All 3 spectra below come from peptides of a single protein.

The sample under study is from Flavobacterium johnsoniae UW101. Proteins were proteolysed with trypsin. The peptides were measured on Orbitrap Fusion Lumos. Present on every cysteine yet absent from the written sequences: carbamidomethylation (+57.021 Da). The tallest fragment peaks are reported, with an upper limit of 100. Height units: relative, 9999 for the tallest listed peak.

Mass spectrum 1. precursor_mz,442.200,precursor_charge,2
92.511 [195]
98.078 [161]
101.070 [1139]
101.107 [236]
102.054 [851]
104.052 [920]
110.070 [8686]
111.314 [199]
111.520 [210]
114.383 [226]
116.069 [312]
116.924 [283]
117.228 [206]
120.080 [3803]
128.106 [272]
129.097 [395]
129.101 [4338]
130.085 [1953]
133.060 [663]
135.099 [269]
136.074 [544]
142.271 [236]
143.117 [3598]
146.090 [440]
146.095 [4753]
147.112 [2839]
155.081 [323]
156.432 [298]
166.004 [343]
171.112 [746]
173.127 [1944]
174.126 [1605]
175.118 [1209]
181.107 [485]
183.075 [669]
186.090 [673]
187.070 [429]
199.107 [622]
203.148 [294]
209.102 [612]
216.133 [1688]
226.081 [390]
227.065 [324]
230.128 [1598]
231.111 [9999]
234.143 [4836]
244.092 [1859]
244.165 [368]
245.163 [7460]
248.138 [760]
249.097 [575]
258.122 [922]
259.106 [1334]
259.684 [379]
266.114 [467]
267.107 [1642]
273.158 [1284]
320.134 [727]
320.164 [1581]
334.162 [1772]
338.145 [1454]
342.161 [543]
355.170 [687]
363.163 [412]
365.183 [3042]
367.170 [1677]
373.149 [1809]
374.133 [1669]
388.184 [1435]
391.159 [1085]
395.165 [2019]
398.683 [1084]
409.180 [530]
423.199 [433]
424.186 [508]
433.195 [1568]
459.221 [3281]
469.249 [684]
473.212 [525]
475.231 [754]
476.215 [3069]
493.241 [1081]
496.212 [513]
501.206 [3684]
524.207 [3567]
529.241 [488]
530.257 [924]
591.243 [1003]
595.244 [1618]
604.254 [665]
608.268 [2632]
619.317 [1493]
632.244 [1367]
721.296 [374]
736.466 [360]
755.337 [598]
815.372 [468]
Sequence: QFDQMSK, probability 99%
Assignments:
- y1, 147.11
- y2, 234.14
- y3, 365.18
- y4, 493.24
- y5, 608.27
- y6, 755.34
- b3, 391.16
- y1-18, 129.10
- y1-17, 130.09
- y2-18, 216.13
- y4-18, 475.23
- y4-17, 476.22
- y5-17, 591.24
- b2-18, 258.12
- b2-17, 259.11
- b3-18, 373.15
- b3-17, 374.13
- b4-18, 501.21
- b5-18, 632.24
- a1, 101.07
- a2, 248.14
- a3, 363.16
- precursor-18^2+, 433.20
- imm. K, 101.11
- imm. M, 104.05
- imm. F, 120.08

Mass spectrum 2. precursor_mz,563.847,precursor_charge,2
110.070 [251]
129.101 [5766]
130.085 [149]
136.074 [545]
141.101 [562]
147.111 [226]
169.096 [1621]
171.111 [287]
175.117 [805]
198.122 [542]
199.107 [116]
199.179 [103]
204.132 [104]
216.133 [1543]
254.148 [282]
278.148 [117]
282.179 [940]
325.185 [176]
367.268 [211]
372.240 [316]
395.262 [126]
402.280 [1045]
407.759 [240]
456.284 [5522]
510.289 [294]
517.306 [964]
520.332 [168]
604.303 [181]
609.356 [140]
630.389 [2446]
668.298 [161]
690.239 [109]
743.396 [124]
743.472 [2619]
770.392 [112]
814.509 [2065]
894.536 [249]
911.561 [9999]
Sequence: SKPAIIDVKR, probability 99%
Assignments:
- y1, 175.12
- y3, 402.28
- y4, 517.31
- y5, 630.39
- y6, 743.47
- y6^2+, 372.24
- y7, 814.51
- y7^2+, 407.76
- y8, 911.56
- y8^2+, 456.28
- y9^2+, 520.33
- b2, 216.13
- y8-17, 894.54
- b2-18, 198.12
- b2-17, 199.11
- internal-PA-28, 141.10
- internal-PA, 169.10
- internal-PAI, 282.18
- internal-PAII, 395.26
- internal-PAIID, 510.29
- internal-PAIIDV, 609.36

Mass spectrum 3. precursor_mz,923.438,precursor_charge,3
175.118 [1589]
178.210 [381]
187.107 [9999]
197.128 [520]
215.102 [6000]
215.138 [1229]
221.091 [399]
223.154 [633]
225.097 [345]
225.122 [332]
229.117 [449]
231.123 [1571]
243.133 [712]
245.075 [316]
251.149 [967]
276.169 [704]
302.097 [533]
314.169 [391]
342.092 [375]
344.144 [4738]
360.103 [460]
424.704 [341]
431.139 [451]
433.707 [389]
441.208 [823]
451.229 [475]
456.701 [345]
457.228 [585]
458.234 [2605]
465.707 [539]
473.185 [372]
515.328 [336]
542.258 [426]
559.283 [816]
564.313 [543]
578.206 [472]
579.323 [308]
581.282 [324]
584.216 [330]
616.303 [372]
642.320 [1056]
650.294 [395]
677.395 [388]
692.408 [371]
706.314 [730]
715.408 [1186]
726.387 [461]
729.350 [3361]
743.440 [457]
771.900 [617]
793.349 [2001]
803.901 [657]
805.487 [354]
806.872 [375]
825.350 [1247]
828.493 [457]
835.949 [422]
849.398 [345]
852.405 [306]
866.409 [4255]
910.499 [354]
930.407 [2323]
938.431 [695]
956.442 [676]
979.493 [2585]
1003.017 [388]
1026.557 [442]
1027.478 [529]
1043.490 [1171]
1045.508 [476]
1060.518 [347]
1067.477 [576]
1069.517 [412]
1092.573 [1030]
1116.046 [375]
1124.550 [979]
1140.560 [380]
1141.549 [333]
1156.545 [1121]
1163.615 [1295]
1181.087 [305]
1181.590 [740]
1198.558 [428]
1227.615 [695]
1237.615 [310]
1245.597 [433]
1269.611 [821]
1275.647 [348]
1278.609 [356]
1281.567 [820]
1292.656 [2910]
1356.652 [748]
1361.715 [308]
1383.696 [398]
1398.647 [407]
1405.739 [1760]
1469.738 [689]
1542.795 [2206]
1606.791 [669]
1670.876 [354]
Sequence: DVEIEDDAFKHIEAIIHSM(+15.99)TPGER, probability 99%
Assignments:
- y1, 175.12
- y4, 458.23
- y5, 559.28
- y6, 706.31
- y7, 793.35
- y8, 930.41
- y8^2+, 465.71
- y9, 1043.49
- y11, 1227.62
- y12, 1356.65
- y13, 1469.74
- y14, 1606.79
- y14^2+, 803.90
- y20^2+, 1156.55
- b2, 215.10
- b3, 344.14
- b4, 457.23
- b11^2+, 650.29
- b14^2+, 806.87
- y4-17, 441.21
- y5-17, 542.26
- y6-64, 642.32
- y7-64, 729.35
- y8-64, 866.41
- y8-64^2+, 433.71
- y8-18^2+, 456.70
- y9-64, 979.49
- y10-64, 1092.57
- y11-64, 1163.62
- y12-64, 1292.66
- y13-64, 1405.74
- y14-64, 1542.80
- y14-64^2+, 771.90
- y20-64^2+, 1124.55
- b11-18, 1281.57
- a2, 187.11
- internal-EI-28, 215.14
- internal-HI-28, 223.15
- internal-HS, 225.10
- internal-EI-18, 225.12
- internal-VE, 229.12
- internal-EI, 243.13
- internal-ED, 245.08
- internal-HI, 251.15
- internal-FK, 276.17
- internal-DDA, 302.10
- internal-IEA, 314.17
- internal-EDD-18, 342.09
- internal-EDD, 360.10
- internal-EDDA, 431.14
- internal-HIEA, 451.23
- internal-IEDD, 473.19

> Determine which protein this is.
Signal recognition particle protein (ffh, A5FNE4).

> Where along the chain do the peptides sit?
DVEIEDDAFKHIEAIIHSMTPGER (361-384), SKPAIIDVKR (385-394), QFDQMSK (415-421).

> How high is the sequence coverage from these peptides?
Residue count: 41 covered of 450 total (9%).